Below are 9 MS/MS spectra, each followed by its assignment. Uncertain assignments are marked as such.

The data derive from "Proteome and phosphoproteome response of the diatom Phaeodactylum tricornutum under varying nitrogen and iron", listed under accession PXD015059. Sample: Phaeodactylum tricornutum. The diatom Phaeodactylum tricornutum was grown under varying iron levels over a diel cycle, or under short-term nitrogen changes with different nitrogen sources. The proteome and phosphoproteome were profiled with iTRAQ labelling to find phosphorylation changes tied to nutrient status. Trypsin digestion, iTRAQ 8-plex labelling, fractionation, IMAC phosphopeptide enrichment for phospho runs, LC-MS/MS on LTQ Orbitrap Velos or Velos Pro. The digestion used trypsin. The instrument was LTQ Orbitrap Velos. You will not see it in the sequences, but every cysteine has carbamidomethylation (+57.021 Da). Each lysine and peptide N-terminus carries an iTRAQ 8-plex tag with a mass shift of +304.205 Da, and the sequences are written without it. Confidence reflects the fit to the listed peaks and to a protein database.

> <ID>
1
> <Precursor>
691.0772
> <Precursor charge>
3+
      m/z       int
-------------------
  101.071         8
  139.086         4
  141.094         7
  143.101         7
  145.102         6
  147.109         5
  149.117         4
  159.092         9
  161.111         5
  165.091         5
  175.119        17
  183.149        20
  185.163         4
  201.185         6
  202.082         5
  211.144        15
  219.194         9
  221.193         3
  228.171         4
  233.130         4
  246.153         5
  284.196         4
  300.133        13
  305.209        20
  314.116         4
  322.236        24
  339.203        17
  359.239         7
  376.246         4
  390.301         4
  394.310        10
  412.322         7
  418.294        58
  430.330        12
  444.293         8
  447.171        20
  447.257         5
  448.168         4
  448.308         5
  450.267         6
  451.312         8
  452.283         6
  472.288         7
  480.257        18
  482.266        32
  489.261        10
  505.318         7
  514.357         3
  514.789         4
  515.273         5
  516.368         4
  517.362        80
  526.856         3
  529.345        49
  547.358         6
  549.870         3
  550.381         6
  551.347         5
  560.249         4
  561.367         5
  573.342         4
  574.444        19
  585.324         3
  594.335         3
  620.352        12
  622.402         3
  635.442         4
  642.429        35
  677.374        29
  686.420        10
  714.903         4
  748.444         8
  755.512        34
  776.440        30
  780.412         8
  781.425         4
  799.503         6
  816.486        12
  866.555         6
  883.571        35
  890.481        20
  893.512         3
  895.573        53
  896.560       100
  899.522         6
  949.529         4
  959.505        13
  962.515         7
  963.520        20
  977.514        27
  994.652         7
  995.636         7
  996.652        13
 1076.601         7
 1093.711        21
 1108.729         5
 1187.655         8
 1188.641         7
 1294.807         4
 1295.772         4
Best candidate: ISDGVNSPLQLLGLLAR selected as M+1
Chance of being right: 0.99
Elemental formula: C85[13C]7H160N25[15N]O27 | Protein match: Replication factor C C-terminal domain-containing protein (PTTT1_LOCUS36543, A0A8J9T8N7)
Fragment matches: immonium Q at 101.071 | y1 at 175.119 | y2 at 246.153 | LLG internal at 284.196 | whole tag at 305.209 | PLQ internal at 339.203 | y3 at 359.239 | a1 at 390.301 | b1 at 418.294 | PLQL internal at 452.283 | y5 at 529.345 | y10²⁺ at 547.358 | b3 at 620.352 | y6 at 642.429 | b4 at 677.374 | a5 at 748.444 | y7 at 755.512 | b5 at 776.440 | y8-NH3 at 866.555 | y8 at 883.571 | b6 at 890.481 | a7 at 949.529 | b7-H2O at 959.505 | b7 at 977.514 | y9 at 996.652 | y10 at 1093.711 | b9 at 1187.655

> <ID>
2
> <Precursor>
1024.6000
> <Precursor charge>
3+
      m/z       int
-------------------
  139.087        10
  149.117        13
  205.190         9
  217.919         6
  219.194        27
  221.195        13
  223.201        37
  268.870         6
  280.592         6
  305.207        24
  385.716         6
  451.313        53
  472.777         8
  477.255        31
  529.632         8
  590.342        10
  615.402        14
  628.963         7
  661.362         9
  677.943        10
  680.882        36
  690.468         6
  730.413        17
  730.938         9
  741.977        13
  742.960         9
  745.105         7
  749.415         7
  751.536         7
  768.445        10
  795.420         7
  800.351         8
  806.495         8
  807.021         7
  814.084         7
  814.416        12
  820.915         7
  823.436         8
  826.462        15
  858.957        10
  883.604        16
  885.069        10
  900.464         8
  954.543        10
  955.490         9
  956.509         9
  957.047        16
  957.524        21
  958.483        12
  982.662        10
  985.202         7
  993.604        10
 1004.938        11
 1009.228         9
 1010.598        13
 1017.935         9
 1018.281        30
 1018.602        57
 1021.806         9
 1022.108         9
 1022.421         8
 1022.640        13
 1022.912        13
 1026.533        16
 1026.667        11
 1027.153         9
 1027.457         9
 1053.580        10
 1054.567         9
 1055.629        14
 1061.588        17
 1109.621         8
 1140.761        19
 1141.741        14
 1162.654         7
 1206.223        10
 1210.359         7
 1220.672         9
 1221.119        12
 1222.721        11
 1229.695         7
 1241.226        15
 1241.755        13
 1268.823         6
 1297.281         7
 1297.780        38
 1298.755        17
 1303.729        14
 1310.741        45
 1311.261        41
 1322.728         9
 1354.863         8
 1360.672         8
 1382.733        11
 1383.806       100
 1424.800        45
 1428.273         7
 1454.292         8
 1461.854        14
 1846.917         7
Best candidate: GDIASTIVELGVEGATLSAVKK selected as M+1
Chance of being right: 0.80
Fragment matches: whole tag at 305.207 | y1 at 451.313 | b2 at 477.255 | b3 at 590.342 | y7²⁺ at 677.943 | b5-H2O at 730.413 | y9²⁺ at 741.977 | y10²⁺ at 806.495 | y2 at 883.604 | y3 at 982.662 | parent-H2O³⁺ at 1018.281 | parent-NH3³⁺ at 1018.602 | b8 at 1061.588 | y5 at 1140.761 | y19²⁺ at 1241.226 | y20²⁺ at 1297.780 | b10 at 1303.729 | b21²⁺ at 1310.741 | y7 at 1354.863

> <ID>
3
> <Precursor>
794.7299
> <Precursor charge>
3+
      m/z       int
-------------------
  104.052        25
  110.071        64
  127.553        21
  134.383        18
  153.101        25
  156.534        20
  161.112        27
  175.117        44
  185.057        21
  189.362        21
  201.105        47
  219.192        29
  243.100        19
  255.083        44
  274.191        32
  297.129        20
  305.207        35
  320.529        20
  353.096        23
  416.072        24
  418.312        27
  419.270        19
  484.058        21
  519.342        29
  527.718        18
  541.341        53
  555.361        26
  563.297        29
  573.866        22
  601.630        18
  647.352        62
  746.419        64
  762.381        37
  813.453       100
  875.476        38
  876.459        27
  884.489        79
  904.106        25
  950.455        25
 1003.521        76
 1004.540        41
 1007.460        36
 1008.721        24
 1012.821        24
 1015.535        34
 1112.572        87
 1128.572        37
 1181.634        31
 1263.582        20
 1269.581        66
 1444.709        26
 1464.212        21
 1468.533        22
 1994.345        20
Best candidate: GVDADSTGFDPMAGSNPAVIR selected as M+1
Chance of being right: 0.90
Elemental formula: C94[13C]7H161N28[15N]O35S | Protein match: Uncharacterized protein (PTTT1_LOCUS27504, A0A8J9TP35)
Fragment matches: immonium M at 104.052 | y1 at 175.117 | y5 at 555.361 | b4 at 647.352 | b5 at 762.381 | y8 at 813.453 | y9 at 884.489 | b7 at 950.455 | y10 at 1015.535 | y11 at 1112.572 | b10 at 1269.581

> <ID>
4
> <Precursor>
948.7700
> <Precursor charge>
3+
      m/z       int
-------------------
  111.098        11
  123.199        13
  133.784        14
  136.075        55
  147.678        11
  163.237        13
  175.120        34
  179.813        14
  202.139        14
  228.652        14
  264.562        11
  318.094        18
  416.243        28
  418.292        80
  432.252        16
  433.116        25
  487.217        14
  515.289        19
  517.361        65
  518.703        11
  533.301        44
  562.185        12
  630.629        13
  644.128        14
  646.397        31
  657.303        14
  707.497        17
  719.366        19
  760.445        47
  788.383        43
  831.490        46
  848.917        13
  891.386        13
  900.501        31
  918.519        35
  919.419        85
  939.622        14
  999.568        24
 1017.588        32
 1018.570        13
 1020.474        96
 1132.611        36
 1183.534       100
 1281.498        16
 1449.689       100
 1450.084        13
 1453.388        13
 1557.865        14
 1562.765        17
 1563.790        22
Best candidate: IVENASVDSDDIYTMS[+79.9663]GETGSLR selected as M+1
Chance of being right: 0.98
Elemental formula: C108[13C]7H188N30[15N]O48PS | Protein match: Protein kinase domain-containing protein (PHATR_43968, B5Y4X7)
Fragment matches: immonium Y at 136.075 | y1 at 175.120 | b1 at 418.292 | y4 at 432.252 | DSDD internal at 433.116 | y5-H2O at 515.289 | b2 at 517.361 | y5 at 533.301 | b3 at 646.397 | y7 at 719.366 | b4 at 760.445 | y8-H3PO4 at 788.383 | b5 at 831.490 | b6-H2O at 900.501 | b6 at 918.519 | y9-H3PO4 at 919.419 | b7-H2O at 999.568 | b7 at 1017.588 | y10-H3PO4 at 1020.474 | b8 at 1132.611 | y11-H3PO4 at 1183.534 | y11 at 1281.498 | b11 at 1449.689 | b12 at 1562.765

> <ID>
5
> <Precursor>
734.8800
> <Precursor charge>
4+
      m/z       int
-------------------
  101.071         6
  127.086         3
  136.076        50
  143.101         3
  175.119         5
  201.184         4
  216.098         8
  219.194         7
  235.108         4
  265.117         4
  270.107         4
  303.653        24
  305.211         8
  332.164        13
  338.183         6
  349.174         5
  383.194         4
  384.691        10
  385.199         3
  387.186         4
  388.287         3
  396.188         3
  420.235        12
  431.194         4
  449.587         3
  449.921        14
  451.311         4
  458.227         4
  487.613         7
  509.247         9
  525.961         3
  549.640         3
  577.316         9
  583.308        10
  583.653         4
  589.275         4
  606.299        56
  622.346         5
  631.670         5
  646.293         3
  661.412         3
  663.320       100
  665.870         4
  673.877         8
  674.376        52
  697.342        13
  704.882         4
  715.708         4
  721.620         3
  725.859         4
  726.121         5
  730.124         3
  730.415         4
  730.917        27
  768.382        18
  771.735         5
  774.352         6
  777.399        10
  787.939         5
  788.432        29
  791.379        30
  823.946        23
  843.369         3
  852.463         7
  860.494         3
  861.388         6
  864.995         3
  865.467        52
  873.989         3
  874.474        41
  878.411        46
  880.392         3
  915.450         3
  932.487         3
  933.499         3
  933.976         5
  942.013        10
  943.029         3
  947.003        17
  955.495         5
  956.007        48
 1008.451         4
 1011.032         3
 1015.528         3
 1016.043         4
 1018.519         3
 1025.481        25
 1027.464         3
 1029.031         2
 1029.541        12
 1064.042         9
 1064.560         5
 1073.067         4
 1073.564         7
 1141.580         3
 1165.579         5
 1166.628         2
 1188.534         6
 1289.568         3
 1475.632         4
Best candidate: DYNAFKIDATYFSQGPGNYR selected as M+1
Chance of being right: 0.99
Elemental formula: C120[13C]14H195N33[15N]2O39 | Protein match: Uncharacterized protein (PHATRDRAFT_54686, B7G2A6)
Fragment matches: immonium Q at 101.071 | immonium Y at 136.076 | y1 at 175.119 | SQ internal at 216.098 | FS internal at 235.108 | TY internal at 265.117 | y5²⁺ at 303.653 | whole tag at 305.211 | y6²⁺ at 332.164 | y2 at 338.183 | y7²⁺ at 396.188 | b1 at 420.235 | y8-NH3²⁺ at 431.194 | y4 at 509.247 | b2 at 583.308 | y5-NH3 at 589.275 | y5 at 606.299 | y6-NH3 at 646.293 | y6 at 663.320 | b6-NH3²⁺ at 665.870 | b6²⁺ at 674.376 | b3 at 697.342 | parent-H2O⁴⁺ at 730.124 | b7²⁺ at 730.917 | b4 at 768.382 | y7-NH3 at 774.352 | b8²⁺ at 788.432 | y7 at 791.379 | b9²⁺ at 823.946 | y8-NH3 at 861.388 | b10-H2O²⁺ at 865.467 | b10²⁺ at 874.474 | y8 at 878.411 | b5 at 915.450 | b11-H2O²⁺ at 947.003 | b11²⁺ at 956.007 | y9-NH3 at 1008.451 | y15²⁺ at 1011.032 | y9 at 1025.481 | b12²⁺ at 1029.541 | b13-H2O²⁺ at 1064.042 | b13-NH3²⁺ at 1064.560 | b13²⁺ at 1073.067 | b13²⁺ iso1 at 1073.564 | b15²⁺ at 1165.579 | y10 at 1188.534 | y13 at 1475.632

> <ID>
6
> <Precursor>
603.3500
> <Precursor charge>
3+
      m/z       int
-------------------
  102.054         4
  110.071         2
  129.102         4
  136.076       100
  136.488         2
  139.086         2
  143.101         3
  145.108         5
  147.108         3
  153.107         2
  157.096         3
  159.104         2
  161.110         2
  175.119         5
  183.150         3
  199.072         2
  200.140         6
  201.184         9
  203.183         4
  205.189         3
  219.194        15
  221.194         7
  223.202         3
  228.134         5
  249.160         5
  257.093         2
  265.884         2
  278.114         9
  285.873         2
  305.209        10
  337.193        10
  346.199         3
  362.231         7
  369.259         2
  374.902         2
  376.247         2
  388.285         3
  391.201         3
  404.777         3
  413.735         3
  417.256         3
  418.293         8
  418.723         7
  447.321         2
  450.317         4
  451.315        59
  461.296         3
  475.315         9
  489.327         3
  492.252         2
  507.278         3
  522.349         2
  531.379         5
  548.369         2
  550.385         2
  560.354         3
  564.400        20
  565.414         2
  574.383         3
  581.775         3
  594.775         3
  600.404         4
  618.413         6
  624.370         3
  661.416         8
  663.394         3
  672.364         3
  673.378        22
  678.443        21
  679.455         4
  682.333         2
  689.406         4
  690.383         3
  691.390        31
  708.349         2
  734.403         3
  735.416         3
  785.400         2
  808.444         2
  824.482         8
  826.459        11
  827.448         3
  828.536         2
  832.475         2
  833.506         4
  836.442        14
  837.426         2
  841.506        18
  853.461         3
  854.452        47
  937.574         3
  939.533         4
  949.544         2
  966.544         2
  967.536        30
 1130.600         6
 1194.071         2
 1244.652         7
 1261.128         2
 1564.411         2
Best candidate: GLESYLYNLK
Chance of being right: 0.99
Elemental formula: C70[13C]14H134N18[15N]2O23 | Protein match: BiP (Q41074)
Fragment matches: immonium E at 102.054 | immonium Y at 136.076 | NL-CO internal at 200.140 | NL internal at 228.134 | YN internal at 278.114 | whole tag at 305.209 | b1 at 362.231 | a2 at 447.321 | y1 at 451.315 | b2 at 475.315 | y2 at 564.400 | y3-NH3 at 661.416 | a4 at 663.394 | b4-H2O at 673.378 | y3 at 678.443 | b4 at 691.390 | y4-NH3 at 824.482 | a5 at 826.459 | b5-H2O at 836.442 | y4 at 841.506 | b5 at 854.452 | b6 at 967.536 | b7 at 1130.600 | b8 at 1244.652

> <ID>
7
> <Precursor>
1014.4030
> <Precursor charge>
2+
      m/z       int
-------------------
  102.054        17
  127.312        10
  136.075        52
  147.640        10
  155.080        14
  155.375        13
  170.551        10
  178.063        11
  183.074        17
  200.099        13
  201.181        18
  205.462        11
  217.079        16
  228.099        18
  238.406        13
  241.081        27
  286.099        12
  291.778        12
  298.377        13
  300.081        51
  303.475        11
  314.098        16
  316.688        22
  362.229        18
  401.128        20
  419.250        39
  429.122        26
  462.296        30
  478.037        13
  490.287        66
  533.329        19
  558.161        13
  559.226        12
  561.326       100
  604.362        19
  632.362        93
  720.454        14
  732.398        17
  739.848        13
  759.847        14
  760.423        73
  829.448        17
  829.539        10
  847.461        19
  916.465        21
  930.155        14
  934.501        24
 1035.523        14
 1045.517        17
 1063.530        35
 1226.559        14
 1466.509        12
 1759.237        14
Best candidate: GGAAAQSSEYDS[+79.9663]DEEAG
Chance of being right: 0.80
Other possibilities: GGAAAQSS[+79.9663]EYDSDEEAG, 0.10; GGAAAQSSEY[+79.9663]DSDEEAG, 0.05
The doubt is over which residue is modified.
Protein match: Chaperone DnaJ C-terminal domain-containing protein (PTTT1_LOCUS18013, A0A8J9X2M7)
Fragment matches, assuming the first: immonium E at 102.054 | immonium Y at 136.075 | SE internal at 217.079 | b1 at 362.229 | b2 at 419.250 | a3 at 462.296 | b3 at 490.287 | a4 at 533.329 | b4 at 561.326 | b5 at 632.362 | b6 at 760.423 | b7-H2O at 829.448 | b7 at 847.461 | b8-H2O at 916.465 | b8 at 934.501 | b9-H2O at 1045.517 | b9 at 1063.530

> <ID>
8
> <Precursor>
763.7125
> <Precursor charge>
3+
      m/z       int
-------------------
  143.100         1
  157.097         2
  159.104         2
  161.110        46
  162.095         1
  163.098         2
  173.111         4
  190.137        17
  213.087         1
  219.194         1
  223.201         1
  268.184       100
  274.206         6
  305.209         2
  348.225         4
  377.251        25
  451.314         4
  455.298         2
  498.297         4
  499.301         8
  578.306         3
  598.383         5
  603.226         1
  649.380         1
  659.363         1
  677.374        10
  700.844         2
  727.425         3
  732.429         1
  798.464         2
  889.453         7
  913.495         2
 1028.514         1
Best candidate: DGTVPDPSSTDN[+0.9840]AEFK
Chance of being right: 0.90
Elemental formula: C84[13C]14H153N23[15N]2O37 | Protein match: Adenosylhomocysteinase (PHATRDRAFT_18319, B7FT14)
Fragment matches: whole tag at 305.209 | y1 at 451.314 | b3 at 578.306 | y2 at 598.383 | a4 at 649.380 | b4-H2O at 659.363 | b4 at 677.374 | y10²⁺ at 700.844 | y3 at 727.425 | y4 at 798.464 | b6 at 889.453 | y5 at 913.495 | y6 at 1028.514

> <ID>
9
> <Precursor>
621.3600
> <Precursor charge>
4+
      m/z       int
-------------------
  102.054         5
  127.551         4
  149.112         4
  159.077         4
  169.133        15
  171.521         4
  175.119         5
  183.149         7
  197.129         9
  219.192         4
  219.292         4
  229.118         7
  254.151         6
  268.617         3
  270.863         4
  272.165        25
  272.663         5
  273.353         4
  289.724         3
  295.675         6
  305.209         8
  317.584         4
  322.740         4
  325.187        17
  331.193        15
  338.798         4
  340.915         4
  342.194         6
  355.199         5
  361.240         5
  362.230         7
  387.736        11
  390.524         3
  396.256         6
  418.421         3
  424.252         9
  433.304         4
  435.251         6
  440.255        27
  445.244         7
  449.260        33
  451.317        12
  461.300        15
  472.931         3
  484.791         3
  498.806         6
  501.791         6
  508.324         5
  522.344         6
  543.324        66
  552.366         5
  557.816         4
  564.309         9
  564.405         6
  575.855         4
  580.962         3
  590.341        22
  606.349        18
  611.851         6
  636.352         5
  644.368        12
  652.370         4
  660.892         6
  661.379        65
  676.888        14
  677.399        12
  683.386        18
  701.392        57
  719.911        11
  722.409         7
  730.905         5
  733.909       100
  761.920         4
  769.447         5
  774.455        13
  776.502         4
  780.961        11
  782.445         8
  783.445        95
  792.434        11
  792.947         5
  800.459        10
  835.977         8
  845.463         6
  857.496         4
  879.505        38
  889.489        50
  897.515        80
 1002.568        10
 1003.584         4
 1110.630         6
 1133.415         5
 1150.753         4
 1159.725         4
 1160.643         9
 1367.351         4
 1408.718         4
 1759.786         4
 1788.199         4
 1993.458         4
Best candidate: GVEAIDLGTPINVPVGTPTLGR selected as M+2
Chance of being right: 0.98
Elemental formula: C103[13C]7H186N29[15N]O34 | Protein match: ATP synthase subunit beta, chloroplastic (atpB, A0T0D2)
Fragment matches: immonium E at 102.054 | GT internal at 159.077 | VP-CO internal at 169.133 | y1 at 175.119 | VP internal at 197.129 | VE internal at 229.118 | PVG internal at 254.151 | y5²⁺ at 272.165 | whole tag at 305.209 | PIN internal at 325.187 | y7-H2O²⁺ at 342.194 | PVGT internal at 355.199 | b1 at 362.230 | PINV internal at 424.252 | a2 at 433.304 | y9-H2O²⁺ at 440.255 | y9²⁺ at 449.260 | b2 at 461.300 | y5 at 543.324 | b3 at 590.341 | y6 at 644.368 | y13-NH3²⁺ at 652.370 | y13²⁺ at 660.892 | b4 at 661.379 | y7-H2O at 683.386 | y7 at 701.392 | y15-H2O²⁺ at 730.905 | b5 at 774.455 | y8-H2O at 782.445 | y8-NH3 at 783.445 | y8 at 800.459 | y17-NH3²⁺ at 845.463 | y9-H2O at 879.505 | b6 at 889.489 | y9 at 897.515 | b7 at 1002.568 | y11 at 1110.630 | b9 at 1160.643